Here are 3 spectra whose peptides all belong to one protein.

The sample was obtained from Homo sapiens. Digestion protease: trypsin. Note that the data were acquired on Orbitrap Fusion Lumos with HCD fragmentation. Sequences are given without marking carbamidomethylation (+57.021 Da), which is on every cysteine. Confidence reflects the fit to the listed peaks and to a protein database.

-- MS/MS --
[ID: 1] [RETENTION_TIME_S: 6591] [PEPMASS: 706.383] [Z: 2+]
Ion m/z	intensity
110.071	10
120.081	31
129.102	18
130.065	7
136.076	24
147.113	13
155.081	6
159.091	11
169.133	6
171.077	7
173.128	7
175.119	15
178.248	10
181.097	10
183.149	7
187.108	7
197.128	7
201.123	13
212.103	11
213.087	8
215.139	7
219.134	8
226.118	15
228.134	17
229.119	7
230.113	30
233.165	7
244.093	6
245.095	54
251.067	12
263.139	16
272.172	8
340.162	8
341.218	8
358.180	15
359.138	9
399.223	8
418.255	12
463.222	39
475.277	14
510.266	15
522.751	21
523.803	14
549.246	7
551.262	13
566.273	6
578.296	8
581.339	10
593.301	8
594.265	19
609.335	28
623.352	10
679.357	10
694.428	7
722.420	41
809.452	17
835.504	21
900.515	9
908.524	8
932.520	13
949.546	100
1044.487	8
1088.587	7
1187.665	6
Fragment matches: 219.13 -> y2 +LS | 463.22 -> y4 +PM[+15.9949] | 197.13 -> b2 +VP | 609.34 -> b6 | 722.42 -> b7 +I | 835.50 -> b8 +I | 949.55 -> b9 +N | 201.12 -> y2-H2O | 399.22 -> y4-CH4SO | 932.52 -> b9-NH3 | 169.13 -> a2 | 581.34 -> a6 | 694.43 -> a7 | 340.16 -> int(PNQ) | 341.22 -> int(IIN) | 358.18 -> int(PM[+15.9949]L) | 359.14 -> int(NPM[+15.9949]) | 510.27 -> int(PNQGI) | 623.35 -> int(PNQGII)
Shortlist:
  VPNQGIIINPM[+15.9949]LS, 0.95

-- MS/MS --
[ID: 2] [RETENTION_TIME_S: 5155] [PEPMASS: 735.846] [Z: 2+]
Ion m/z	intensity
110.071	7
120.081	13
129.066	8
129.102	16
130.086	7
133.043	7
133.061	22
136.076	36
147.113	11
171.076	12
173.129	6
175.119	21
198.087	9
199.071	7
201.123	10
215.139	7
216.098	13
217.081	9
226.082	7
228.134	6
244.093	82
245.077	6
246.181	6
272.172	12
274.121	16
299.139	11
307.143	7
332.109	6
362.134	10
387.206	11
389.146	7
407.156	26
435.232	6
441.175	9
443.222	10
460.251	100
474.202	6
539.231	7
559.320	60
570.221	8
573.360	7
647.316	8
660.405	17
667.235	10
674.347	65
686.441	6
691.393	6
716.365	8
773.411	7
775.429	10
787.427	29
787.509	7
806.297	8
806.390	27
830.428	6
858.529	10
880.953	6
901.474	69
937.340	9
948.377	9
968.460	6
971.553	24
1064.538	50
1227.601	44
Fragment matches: 460.25 -> y4 | 559.32 -> y5 +V | 674.35 -> y6 +D | 787.43 -> y7 +I | 901.47 -> y8 +N | 1064.54 -> y9 +Y | 1227.60 -> y10 +Y | 244.09 -> b2 +DQ | 407.16 -> b3 +Y | 570.22 -> b4 +Y | 443.22 -> y4-NH3 | 226.08 -> b2-H2O | 389.15 -> b3-H2O | 667.24 -> b5-NH3 | 216.10 -> a2 | 228.13 -> int(NI) | 441.18 -> int(YYN) | 136.08 -> Y immonium
Shortlist:
  DQYYNIDVPSRT, 0.99

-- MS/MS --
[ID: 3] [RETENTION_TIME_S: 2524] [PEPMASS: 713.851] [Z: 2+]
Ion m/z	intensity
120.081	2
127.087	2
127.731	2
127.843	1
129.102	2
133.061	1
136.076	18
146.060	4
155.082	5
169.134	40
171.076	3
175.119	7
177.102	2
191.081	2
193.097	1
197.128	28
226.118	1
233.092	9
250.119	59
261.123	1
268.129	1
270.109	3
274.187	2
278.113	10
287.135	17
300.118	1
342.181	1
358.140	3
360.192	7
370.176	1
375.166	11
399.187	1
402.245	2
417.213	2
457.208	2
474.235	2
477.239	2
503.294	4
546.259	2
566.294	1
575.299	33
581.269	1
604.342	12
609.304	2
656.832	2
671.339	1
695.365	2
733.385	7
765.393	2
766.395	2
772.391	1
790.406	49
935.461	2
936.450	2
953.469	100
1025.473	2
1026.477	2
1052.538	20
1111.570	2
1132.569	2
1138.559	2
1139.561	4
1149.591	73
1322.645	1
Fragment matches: 175.12 -> y1 +R | 274.19 -> y2 +V | 402.25 -> y3 +Q | 503.29 -> y4 +T | 604.34 -> y5 +T | 733.39 -> y6 +E | 790.41 -> y7 +G | 953.47 -> y8 +Y | 477.24 -> y8^2 | 1052.54 -> y9 +V | 1149.59 -> y10 +P | 575.30 -> y10^2 | 656.83 -> y11^2 +Y | 278.11 -> b2 +NY | 375.17 -> b3 +P | 474.24 -> b4 +V | 772.39 -> y7-H2O | 935.46 -> y8-H2O | 936.45 -> y8-NH3 | 1132.57 -> y10-NH3 | 566.29 -> y10-H2O^2 | 358.14 -> b3-NH3 | 457.21 -> b4-NH3 | 250.12 -> a2 | 169.13 -> int(PV-CO) | 197.13 -> int(PV) | 261.12 -> int(YP) | 360.19 -> int(YPV) | 417.21 -> int(PVYG) | 546.26 -> int(PVYGE) | 136.08 -> Y immonium
Shortlist:
  NYPVYGETTQVR, 0.99

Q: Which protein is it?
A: Proteoglycan 4 (PRG4, Q92954).

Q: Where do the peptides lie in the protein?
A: VPNQGIIINPMLS (1128-1140), NYPVYGETTQVR (1289-1300), DQYYNIDVPSRT (1373-1384).

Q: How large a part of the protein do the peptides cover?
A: Sequence coverage: 37/1404 residues, 3%.